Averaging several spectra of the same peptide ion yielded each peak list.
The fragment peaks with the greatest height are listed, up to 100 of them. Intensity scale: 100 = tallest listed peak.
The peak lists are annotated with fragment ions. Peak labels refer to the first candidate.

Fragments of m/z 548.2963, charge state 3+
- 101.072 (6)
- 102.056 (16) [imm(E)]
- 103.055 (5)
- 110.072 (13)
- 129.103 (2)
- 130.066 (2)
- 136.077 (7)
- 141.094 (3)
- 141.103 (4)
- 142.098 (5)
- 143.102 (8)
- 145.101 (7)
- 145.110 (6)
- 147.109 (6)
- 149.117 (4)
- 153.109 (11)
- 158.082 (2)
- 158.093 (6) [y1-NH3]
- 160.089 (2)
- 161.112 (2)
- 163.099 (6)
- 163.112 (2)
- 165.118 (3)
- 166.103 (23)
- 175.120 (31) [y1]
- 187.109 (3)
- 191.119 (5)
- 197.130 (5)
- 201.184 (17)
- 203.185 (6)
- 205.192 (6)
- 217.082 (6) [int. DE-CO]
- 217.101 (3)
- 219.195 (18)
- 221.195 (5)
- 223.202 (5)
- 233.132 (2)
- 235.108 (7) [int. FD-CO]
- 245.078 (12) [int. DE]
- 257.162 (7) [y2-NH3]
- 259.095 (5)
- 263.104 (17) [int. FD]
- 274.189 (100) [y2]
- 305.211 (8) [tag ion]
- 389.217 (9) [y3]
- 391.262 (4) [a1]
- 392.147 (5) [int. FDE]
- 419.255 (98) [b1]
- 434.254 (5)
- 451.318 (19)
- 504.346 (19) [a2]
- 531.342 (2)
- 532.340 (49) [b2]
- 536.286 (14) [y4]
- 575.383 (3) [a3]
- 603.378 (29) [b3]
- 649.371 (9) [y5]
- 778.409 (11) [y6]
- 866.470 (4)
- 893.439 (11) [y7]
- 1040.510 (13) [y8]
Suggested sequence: (itraq8)-NLAFDELFDVR
How sure: very high
Mods: an iTRAQ 8-plex tag on the N-terminus | Elemental formula: C68[13C]7H115N18[15N]O22 | Calculated monoisotopic mass: 1641.8669 Da | Bond coverage: 10 of 10 | Organism: Escherichia coli | Residues the ladder does not order: none

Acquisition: The analysed material came from Escherichia coli. The spectra were recorded with HCD fragmentation.